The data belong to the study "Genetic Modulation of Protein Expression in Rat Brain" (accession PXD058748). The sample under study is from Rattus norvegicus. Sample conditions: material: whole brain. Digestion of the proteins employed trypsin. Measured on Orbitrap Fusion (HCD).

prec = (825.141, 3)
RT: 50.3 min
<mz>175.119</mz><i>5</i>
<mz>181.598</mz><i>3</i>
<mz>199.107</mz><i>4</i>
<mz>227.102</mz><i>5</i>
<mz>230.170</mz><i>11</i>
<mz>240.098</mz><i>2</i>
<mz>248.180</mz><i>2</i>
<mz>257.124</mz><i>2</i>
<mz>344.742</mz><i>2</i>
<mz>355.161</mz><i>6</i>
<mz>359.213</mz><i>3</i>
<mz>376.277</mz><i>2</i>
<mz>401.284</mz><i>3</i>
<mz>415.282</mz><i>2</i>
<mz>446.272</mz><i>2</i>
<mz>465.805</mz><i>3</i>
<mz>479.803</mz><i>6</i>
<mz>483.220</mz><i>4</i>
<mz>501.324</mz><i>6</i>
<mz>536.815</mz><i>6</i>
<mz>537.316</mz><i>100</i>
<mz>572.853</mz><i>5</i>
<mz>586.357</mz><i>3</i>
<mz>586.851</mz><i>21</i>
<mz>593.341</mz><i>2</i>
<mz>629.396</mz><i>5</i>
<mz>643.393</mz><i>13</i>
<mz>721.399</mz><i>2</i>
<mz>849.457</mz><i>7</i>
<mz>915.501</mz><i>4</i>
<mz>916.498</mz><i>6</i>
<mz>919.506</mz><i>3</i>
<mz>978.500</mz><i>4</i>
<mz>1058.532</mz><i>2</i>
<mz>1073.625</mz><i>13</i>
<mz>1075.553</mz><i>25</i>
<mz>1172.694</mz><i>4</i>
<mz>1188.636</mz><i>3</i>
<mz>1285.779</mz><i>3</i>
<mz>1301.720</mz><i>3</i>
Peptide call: [+229.1629]-EK[+229.1629]LEDVLIPEQQFTLGR (almost certain)
Modifications: a TMT 6/10/11-plex tag on the N-terminus and a TMT 6/10/11-plex tag on K2
Explained intensity: 82%
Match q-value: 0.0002
Protein: Tyrosine-protein kinase receptor TYRO3 (Tyro3, P55146)
Residues: 496-512
Precursor neutral mass: 2472.401 Da
Order not shown by the fragments: K2-L3, T14-G16
Peak labels: 175.12 [y1+]; 199.11 [internal PE-CO]; 227.10 [internal PE]; 230.17 [intact tag]; 257.12 [internal QQ]; 355.16 [internal PEQ]; 359.21 [b1+]; 415.28 [b3++]; 446.27 [y4+]; 479.80 [b4++]; 483.22 [internal PEQQ]; 537.32 [b5++]; 586.85 [b6++]; 593.34 [y5+]; 643.39 [b7++]; 721.40 [y6+]; 849.46 [y7+]; 978.50 [y8+]; 1058.53 [y9-NH3+]; 1073.63 [b5+]; 1075.55 [y9+]; 1172.69 [b6+]; 1188.64 [y10+]; 1285.78 [b7+]; 1301.72 [y11+]